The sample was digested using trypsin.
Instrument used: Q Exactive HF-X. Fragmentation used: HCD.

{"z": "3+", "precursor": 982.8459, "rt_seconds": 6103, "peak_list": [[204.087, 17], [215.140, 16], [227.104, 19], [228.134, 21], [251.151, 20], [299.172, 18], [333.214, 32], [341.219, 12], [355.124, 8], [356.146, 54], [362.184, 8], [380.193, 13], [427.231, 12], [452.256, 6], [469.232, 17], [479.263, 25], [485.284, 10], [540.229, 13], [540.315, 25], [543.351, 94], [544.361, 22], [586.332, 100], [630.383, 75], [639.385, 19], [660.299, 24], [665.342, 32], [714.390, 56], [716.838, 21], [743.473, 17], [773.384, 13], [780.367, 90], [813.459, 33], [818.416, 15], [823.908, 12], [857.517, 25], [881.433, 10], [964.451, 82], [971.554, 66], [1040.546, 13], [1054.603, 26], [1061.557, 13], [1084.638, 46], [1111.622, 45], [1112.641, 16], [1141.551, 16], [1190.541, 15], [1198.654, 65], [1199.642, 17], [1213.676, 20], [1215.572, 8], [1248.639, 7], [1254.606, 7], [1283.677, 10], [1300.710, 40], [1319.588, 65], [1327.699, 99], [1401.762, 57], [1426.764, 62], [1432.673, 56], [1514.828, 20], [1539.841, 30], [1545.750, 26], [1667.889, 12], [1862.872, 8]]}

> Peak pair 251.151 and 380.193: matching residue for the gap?
Difference 129.042, in line with glutamate (E) (residue mass 129.043).

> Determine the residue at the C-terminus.
Lysine [K].

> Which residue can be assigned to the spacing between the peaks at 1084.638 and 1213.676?
The spacing of 129.038 matches glutamate (E), whose residue mass is 129.043.

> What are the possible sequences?
HLEVWDPSPEEIITSEINNLSPLSVK 99%

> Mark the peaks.
333.214 -> y3, 543.351 -> y5, 630.383 -> y6, 743.473 -> y7, 857.517 -> y8, 971.554 -> y9, 1084.638 -> y10, 1213.676 -> y11, 1300.710 -> y12, 1401.762 -> y13, 1514.828 -> y14, 251.151 -> b2, 380.193 -> b3, 479.263 -> b4, 665.342 -> b5, 780.367 -> b6, 964.451 -> b8, 1190.541 -> b10, 1319.588 -> b11, 660.299 -> b11++, 1432.673 -> b12, 716.838 -> b12++, 1545.750 -> b13, 773.384 -> b13++, 823.908 -> b14++, 1862.872 -> b16, 215.140 -> y4-NH3++, 1283.677 -> y12-NH3, 362.184 -> b3-H2O, 227.104 -> internal PE, 228.134 -> internal IN, 356.146 -> internal PEE, 469.232 -> internal PEEI, 540.229 -> internal PSPEE

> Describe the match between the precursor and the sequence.
theoretical_mz=982.8413; error=+4.6 ppm.